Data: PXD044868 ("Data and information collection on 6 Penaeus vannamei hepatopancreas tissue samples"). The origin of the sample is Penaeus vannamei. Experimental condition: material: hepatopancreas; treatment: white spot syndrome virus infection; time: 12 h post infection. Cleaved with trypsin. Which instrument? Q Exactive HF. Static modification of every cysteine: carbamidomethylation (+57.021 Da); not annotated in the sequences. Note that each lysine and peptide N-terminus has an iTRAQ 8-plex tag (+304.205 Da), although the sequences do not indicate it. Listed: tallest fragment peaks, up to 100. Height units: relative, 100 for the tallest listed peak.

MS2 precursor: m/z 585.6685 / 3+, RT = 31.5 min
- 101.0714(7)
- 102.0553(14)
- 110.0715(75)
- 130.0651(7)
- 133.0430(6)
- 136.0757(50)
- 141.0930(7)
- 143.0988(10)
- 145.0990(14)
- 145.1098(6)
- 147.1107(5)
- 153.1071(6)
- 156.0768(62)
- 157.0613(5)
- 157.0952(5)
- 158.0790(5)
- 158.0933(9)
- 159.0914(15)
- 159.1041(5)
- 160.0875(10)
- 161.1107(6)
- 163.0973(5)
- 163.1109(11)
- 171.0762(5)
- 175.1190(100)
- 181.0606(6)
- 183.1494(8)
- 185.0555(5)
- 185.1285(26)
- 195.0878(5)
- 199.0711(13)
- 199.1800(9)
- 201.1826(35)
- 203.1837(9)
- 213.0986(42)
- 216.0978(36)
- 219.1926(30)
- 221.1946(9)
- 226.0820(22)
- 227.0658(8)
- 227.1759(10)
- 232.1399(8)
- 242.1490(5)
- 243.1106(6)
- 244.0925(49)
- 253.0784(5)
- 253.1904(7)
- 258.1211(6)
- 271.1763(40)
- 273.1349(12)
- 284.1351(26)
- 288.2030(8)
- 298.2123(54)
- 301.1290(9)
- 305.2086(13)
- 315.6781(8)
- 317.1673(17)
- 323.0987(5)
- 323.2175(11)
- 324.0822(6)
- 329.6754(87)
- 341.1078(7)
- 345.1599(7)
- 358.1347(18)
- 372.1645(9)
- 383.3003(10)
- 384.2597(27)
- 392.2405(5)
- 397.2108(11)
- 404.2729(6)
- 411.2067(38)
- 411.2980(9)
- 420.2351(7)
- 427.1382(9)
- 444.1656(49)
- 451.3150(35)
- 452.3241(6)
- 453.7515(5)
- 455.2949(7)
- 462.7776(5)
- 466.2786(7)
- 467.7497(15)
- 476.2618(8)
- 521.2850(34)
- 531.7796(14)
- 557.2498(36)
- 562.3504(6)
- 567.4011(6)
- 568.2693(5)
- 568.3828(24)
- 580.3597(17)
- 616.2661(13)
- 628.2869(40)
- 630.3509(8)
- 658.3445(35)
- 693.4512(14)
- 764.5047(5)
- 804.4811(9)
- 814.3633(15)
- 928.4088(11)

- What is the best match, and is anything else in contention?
  SEHYLQLEK
P(correct): 99%
Could also be: none in contention

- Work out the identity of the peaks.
  101.0714 imm. Q
102.0553 imm. E
110.0715 imm. H
136.0757 imm. Y
329.6754 b_3^2
392.2405 b_1
411.2067 b_4^2
451.3150 y_1
467.7497 b_5^2
521.2850 b_2
531.7796 b_6^2
562.3504 y_2-H2O
580.3597 y_2
630.3509 a_3
658.3445 b_3
804.4811 y_4-NH3

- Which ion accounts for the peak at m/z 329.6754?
  The m/z 329.6754 peak is b_3^2, meaning the first 3 residues (SEH), charge 2+.

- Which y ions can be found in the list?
  y1 and y2.